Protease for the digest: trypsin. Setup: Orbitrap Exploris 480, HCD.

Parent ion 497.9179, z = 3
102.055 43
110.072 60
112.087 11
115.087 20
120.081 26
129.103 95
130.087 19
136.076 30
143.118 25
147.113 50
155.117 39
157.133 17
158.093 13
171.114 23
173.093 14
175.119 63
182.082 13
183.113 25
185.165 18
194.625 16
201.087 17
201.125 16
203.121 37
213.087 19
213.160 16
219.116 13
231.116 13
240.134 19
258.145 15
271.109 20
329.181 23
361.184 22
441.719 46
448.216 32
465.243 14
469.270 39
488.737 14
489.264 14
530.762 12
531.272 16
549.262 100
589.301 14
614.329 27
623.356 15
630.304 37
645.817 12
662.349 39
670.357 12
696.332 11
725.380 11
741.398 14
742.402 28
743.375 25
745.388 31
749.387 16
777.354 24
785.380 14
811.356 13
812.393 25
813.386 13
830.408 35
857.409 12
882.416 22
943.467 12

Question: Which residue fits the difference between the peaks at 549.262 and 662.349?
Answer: Difference 113.087, in line with leucine or isoleucine (L/I) (residue mass 113.084).

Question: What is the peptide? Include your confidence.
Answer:
  TREINESLTSGER - 0.99

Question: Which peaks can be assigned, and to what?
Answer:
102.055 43 imm. E
110.072 60 n/a
112.087 11 imm. R-NH3
115.087 20 n/a
120.081 26 n/a
129.103 95 n/a
130.087 19 n/a
136.076 30 n/a
143.118 25 n/a
147.113 50 n/a
155.117 39 n/a
157.133 17 n/a
158.093 13 y1-NH3
171.114 23 n/a
173.093 14 n/a
175.119 63 y1
182.082 13 n/a
183.113 25 n/a
185.165 18 n/a
194.625 16 n/a
201.087 17 n/a
201.125 16 n/a
203.121 37 n/a
213.087 19 n/a
213.160 16 n/a
219.116 13 n/a
231.116 13 n/a
240.134 19 n/a
258.145 15 n/a
271.109 20 n/a
329.181 23 n/a
361.184 22 y3
441.719 46 n/a
448.216 32 y4
465.243 14 n/a
469.270 39 n/a
488.737 14 n/a
489.264 14 n/a
530.762 12 n/a
531.272 16 n/a
549.262 100 y5
589.301 14 n/a
614.329 27 b5
623.356 15 n/a
630.304 37 n/a
645.817 12 n/a
662.349 39 y6
670.357 12 n/a
696.332 11 n/a
725.380 11 n/a
741.398 14 n/a
742.402 28 n/a
743.375 25 b6
745.388 31 n/a
749.387 16 y7
777.354 24 n/a
785.380 14 n/a
811.356 13 n/a
812.393 25 b7-H2O
813.386 13 b7-NH3
830.408 35 b7
857.409 12 n/a
882.416 22 n/a
943.467 12 n/a

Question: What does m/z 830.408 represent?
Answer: The peak at m/z 830.408 is the ion b7, which here means the first 7 residues (TREINES), charge 1+.

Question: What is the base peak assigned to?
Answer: The identity of the m/z 549.262 peak is y5: the last 5 residues (TSGER), charge 1+.

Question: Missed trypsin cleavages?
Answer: 1 altogether: after R2.

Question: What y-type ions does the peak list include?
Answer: y1, y3, y4, y5, y6 and y7.